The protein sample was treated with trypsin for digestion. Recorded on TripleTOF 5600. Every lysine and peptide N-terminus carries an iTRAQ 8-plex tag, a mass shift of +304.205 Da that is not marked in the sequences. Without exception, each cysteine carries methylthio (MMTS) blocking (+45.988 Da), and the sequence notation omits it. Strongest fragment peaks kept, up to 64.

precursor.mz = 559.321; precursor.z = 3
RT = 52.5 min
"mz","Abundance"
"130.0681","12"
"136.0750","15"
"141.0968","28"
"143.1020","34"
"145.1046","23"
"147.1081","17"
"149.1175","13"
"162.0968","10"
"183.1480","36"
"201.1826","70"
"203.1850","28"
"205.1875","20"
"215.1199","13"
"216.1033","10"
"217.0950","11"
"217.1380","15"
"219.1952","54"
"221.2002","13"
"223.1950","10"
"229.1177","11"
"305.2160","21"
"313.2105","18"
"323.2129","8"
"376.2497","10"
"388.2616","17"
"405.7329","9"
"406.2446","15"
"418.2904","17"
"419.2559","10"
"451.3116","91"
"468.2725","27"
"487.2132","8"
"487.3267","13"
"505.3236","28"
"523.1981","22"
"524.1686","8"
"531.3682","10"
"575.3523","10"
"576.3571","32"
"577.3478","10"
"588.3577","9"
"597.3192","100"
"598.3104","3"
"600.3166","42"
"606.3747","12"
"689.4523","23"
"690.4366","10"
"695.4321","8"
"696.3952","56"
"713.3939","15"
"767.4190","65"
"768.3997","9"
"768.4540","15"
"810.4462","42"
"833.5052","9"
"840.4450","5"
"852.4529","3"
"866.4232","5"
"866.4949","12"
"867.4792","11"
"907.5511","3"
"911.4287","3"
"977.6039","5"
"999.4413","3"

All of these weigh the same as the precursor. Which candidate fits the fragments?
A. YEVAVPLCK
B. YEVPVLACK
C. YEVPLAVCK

Pick A, YEVAVPLCK. Per candidate, the matched b and y ions number 10 for A, 5 for B and 5 for C.

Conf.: probable
Assigned peaks: 136.0750 immonium Y; 405.7329 y_4++; 451.3116 y_1; 468.2725 b_1; 597.3192 b_2; 600.3166 y_2; 696.3952 b_3; 713.3939 y_3; 767.4190 b_4; 810.4462 y_4; 866.4949 b_5